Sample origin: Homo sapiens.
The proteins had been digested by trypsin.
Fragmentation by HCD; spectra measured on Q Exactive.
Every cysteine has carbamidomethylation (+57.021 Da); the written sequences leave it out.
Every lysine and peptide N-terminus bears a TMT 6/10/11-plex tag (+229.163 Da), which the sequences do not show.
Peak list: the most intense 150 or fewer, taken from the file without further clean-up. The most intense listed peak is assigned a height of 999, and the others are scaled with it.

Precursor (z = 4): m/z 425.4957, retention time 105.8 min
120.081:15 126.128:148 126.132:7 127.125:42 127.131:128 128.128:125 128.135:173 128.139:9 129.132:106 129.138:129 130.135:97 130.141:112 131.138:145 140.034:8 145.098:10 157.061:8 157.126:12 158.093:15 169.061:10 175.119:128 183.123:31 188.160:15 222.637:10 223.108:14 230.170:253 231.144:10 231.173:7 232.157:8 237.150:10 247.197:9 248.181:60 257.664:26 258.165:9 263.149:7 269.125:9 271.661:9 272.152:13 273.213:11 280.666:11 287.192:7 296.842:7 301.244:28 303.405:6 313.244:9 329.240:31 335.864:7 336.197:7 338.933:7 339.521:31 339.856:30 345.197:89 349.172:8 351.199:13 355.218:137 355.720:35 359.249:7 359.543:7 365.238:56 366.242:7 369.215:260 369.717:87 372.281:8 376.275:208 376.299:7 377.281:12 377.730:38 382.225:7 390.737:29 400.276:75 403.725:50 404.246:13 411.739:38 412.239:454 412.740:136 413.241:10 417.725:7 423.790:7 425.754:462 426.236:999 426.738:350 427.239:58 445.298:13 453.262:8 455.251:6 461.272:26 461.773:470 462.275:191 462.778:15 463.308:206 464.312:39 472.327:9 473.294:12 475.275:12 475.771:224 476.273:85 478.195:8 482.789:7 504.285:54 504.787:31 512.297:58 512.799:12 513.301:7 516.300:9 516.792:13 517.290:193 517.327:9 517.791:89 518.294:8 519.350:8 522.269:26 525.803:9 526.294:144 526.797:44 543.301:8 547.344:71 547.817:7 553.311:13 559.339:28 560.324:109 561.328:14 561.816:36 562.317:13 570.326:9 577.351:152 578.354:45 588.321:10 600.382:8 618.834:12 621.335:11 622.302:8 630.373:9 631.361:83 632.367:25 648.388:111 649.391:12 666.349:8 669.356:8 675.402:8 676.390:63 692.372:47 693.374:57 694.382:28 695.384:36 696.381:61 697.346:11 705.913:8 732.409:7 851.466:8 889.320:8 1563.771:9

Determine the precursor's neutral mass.
1697.954 Da, obtained as 4 × (m/z − 1.00728).

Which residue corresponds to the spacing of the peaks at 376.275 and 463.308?
Gap: 87.033 | Match: serine (S) | Residue mass: 87.032

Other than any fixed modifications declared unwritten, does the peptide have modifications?
Modifications to report: none.

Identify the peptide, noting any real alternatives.
VAFEFWQVSK (confidence 0.99)

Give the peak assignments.
y1 +K 376.275, y2 +S 463.308, y2++ 232.157, y6++ 512.297, b1 +V 329.240, b2 +A 400.276, b3 +F 547.344, b4 +E 676.390, y1-NH3 359.249, y2-H2O 445.298, a1 301.244, a2 372.281, a3 519.350, a4 648.388, imm(F) 120.081, cleaved tag 230.170, reporter ion 126.128, reporter ion 126.132, reporter ion 127.125, reporter ion 127.131, reporter ion 128.128, reporter ion 128.135, reporter ion 128.139, reporter ion 129.132, reporter ion 129.138, reporter ion 130.135, reporter ion 130.141, reporter ion 131.138, cleaved tag iso1 231.173, y1 iso1 377.281, y2 iso1 464.312, y6++ iso1 512.799, y6++ iso2 513.301, a4 iso1 649.391